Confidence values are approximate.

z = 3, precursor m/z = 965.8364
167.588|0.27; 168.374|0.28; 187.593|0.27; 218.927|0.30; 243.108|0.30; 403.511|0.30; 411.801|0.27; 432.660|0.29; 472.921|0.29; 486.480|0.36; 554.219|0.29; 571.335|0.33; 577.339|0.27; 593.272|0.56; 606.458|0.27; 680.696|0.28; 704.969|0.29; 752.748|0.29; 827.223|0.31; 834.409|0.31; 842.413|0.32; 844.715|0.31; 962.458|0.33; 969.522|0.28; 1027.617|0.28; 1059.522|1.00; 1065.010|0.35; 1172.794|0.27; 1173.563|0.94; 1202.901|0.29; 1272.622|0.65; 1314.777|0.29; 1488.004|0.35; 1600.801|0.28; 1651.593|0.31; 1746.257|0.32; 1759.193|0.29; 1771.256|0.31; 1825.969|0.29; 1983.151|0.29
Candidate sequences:
* QAKDLVSVLQEANQVVNPQLQTMADR (0.60)
Measured neutral mass: 2894.487 Da
Matched peaks: 593.272 [y5], 834.409 [y7], 962.458 [y8], 1059.522 [y9], 1173.563 [y10], 1272.622 [y11]

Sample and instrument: The proteins were cleaved with trypsin. Acquisition was done on Orbitrap Fusion.